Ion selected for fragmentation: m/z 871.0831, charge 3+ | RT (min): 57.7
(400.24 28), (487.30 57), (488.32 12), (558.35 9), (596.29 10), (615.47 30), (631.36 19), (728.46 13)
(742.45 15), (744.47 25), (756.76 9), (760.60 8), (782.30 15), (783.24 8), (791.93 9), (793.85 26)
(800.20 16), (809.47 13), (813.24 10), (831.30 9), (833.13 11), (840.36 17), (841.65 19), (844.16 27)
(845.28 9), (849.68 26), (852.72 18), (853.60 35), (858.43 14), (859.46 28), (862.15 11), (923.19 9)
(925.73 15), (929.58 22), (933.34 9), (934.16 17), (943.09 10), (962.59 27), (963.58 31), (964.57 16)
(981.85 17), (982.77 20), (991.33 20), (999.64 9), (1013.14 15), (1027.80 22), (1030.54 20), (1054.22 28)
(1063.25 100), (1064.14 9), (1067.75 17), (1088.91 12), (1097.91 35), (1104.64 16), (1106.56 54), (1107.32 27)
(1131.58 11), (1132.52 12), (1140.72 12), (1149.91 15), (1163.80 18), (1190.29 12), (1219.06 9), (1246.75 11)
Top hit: TLVM(+15.99)GILNATTDSSSGDGM(+15.99)LGASPQR
Certainty: 99%
Other contenders: none found
Molecular formula: C105H179N31O42S2
Backbone bonds with an ion: 13 of 25
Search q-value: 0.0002
Measured neutral mass: 2610.227 Da
Stretches of unproven order: T1-I6, N8-A9, D12-S14, G16-M19, P24-Q25
Matched peaks:
| m/z | ion |
|---|---|
| 400.24 | y3 |
| 487.30 | y4 |
| 488.32 | y4 isotope |
| 558.35 | y5 |
| 596.29 | y12++ |
| 615.47 | y6 |
| 631.36 | b6 |
| 728.46 | y7 |
| 744.47 | b7 |
| 858.43 | b8 or y8-NH3 |
| 929.58 | b9 |
| 1027.80 | b21++ |
| 1030.54 | b10 |
| 1054.22 | b22-H2O++ |
| 1063.25 | b22++ |
| 1104.64 | y11 |
| 1106.56 | b23++ |
| 1131.58 | b11 |
| 1219.06 | b25++ |
| 1246.75 | b12 or y25-H2O++ |

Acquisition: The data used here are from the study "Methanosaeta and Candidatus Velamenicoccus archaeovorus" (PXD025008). Sample details: run type: fraction series; organism: Methanosaeta and Candidatus Velamenicoccus archaeovorus (enrichment culture); material: cells; medium: methanogenic medium with limonene as carbon source; extract: 10 000 S pellet (10kS cells); fraction: gel slice 01. The protein sample was treated with trypsin for digestion. The mass spectrometer used was LTQ Orbitrap Velos, with CID as the fragmentation method. Fragments were measured at unit resolution, so match them within 0.5 m/z.